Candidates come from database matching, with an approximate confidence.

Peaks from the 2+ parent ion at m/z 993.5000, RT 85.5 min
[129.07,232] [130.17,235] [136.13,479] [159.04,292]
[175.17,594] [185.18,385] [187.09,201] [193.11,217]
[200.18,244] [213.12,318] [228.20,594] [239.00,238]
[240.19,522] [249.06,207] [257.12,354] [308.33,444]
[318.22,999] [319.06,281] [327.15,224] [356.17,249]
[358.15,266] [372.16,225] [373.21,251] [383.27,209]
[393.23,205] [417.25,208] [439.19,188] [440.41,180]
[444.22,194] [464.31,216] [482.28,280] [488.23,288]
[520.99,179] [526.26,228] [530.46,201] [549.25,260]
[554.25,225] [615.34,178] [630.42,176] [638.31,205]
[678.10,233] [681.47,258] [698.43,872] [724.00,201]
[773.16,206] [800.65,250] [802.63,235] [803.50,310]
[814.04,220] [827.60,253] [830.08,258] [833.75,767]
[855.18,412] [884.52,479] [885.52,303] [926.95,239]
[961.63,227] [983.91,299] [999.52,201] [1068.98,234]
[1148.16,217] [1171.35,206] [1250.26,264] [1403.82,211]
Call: VQQQVTDSTDWPALLER, probability 99%
Modifications: none
Molecular formula: C86H136N24O30
Calculated mass: 1984.9854 Da
Backbone bonds with an ion: 9 of 16
Protein match: Mycothiol-dependent maleylpyruvate isomerase metal-binding domain-containing protein (MSMEG_0703, A0QQC2)
Protein positions: 63-79
Taxon: Mycolicibacterium smegmatis
Precursor neutral mass: 1984.985 Da
Interpreted peaks: 159.04 imm(W), 175.17 y1, 200.18 a2, 228.20 b2, 356.17 b3, 417.25 y3, 530.46 y4, 681.47 y6-NH3, 698.43 y6, 884.52 y7, 885.52 y7 M+1, 999.52 y8, 1403.82 y12

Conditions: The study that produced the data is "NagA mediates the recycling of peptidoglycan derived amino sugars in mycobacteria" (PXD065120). The sample is from Mycolicibacterium smegmatis. Conditions of this sample: material: whole cells; medium: Middlebrook 7H9; time: mid-exponential phase (OD600 0.8); genotype: wild type. Digestion of the proteins employed trypsin. Spectra from Orbitrap Fusion. Low-resolution MS/MS; allow 0.5 m/z on fragment masses.